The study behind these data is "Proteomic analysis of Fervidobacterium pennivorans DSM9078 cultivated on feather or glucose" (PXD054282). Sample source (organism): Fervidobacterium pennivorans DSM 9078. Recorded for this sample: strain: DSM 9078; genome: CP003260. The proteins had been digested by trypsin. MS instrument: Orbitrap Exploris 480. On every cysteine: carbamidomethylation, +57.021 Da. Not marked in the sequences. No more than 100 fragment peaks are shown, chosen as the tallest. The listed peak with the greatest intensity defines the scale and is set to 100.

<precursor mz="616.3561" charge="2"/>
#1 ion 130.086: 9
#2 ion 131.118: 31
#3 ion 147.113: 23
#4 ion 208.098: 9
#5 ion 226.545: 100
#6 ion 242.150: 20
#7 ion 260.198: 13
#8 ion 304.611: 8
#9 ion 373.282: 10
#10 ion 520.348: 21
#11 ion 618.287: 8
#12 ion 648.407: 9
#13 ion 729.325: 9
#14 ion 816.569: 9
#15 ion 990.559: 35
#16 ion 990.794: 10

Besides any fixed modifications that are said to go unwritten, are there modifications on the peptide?
No, none to report.

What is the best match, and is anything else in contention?
LQDNLQFILK
P(correct): 99%

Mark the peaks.
990.559 = y8; 147.113 = y1; 520.348 = y4; 242.150 = b2; 260.198 = y2; 373.282 = y3; 130.086 = y1-NH3; 648.407 = y5